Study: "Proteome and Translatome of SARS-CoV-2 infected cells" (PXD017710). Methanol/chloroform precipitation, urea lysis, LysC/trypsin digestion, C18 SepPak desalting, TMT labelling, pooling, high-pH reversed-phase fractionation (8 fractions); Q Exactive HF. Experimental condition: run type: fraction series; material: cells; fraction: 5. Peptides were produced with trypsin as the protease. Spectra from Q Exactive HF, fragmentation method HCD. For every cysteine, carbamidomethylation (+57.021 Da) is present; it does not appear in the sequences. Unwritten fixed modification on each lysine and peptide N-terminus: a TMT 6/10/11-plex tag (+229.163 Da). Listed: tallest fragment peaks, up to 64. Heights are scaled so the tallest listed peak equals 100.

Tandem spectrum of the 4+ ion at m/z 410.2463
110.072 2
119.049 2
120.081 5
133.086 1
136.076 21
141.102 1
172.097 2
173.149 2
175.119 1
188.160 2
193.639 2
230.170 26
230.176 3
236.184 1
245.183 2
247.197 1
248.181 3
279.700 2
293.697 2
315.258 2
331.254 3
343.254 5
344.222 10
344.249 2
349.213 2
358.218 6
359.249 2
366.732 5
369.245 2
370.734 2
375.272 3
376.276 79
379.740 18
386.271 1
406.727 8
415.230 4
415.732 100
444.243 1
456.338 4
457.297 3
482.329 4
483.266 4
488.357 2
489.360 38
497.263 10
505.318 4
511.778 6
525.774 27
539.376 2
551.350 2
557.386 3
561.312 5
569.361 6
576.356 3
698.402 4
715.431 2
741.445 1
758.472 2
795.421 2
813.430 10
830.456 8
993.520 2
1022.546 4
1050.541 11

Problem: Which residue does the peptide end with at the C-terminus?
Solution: Lysine (K).

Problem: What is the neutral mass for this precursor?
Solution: Evaluating 4 × (m/z − 1.00728) gives 1636.956 Da.

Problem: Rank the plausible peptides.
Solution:
- RLSEDYGVLK: secure

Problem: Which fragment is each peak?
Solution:
376.276  y1
489.360  y2
245.183  y2++
386.271  b1
193.639  b1++
293.697  b3++
715.431  b4
358.218  b4++
830.456  b5
415.732  b5++
993.520  b6
497.263  b6++
1050.541  b7
525.774  b7++
359.249  y1-NH3
482.329  b2-NH3
569.361  b3-NH3
698.402  b4-NH3
349.213  b4-H2O++
813.430  b5-NH3
406.727  b5-H2O++
1022.546  a7
136.076  imm. Y
230.170  intact tag

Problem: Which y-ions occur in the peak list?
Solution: y1 and y2.